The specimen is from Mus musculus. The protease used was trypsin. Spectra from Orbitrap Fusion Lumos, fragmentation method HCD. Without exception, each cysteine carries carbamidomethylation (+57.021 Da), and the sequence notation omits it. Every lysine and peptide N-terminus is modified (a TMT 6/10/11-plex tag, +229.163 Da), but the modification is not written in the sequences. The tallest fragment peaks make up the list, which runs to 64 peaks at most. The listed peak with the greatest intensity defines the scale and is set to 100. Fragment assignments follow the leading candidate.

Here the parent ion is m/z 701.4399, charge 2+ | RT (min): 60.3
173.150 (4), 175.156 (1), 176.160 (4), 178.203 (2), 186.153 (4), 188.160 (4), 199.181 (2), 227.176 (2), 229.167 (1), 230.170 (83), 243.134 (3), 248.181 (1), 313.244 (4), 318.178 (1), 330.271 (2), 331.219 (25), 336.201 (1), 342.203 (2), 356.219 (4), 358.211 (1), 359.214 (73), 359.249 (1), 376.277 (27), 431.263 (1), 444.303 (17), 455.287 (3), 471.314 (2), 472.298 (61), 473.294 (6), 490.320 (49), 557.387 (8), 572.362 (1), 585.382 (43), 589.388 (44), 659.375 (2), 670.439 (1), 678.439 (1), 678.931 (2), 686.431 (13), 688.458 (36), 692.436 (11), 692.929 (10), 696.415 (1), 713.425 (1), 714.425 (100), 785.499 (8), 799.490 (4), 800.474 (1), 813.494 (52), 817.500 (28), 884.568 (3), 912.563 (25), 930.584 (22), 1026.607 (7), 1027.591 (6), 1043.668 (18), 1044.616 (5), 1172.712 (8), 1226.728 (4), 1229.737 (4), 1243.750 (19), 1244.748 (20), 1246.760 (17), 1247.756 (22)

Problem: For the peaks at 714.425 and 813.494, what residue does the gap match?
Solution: The interval measures 99.069 and matches valine (V), residue mass 99.068.

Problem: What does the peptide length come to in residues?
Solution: It contains 8 residues.

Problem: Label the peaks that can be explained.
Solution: 376.28 y1 +K, 490.32 y2 +N, 589.39 y3 +V, 688.46 y4 +V, 817.50 y5 +E, 930.58 y6 +L, 1043.67 y7 +L, 359.21 b1 +E, 472.30 b2 +L, 585.38 b3 +L, 714.43 b4 +E, 813.49 b5 +V, 912.56 b6 +V, 1026.61 b7 +N, 359.25 y1-NH3, 473.29 y2-NH3, 572.36 y3-NH3, 799.49 y5-H2O, 800.47 y5-NH3, 696.42 b4-H2O, 331.22 a1, 444.30 a2, 557.39 a3, 686.43 a4, 785.50 a5, 884.57 a6, 692.44 precursor-H2O²⁺, 692.93 precursor-NH3²⁺, 199.18 internal LL-CO, 227.18 internal LL, 243.13 internal LE, 342.20 internal LEV, 356.22 internal LLE, 455.29 internal LLEV, 230.17 tag ion

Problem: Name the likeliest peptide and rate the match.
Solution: ELLEVVNK
Probability correct: 0.99

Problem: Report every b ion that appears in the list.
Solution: b1, b2, b3, b4, b5, b6 and b7.

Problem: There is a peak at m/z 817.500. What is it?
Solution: m/z 817.500 represents y5, namely the last 5 residues (EVVNK), charge 1+.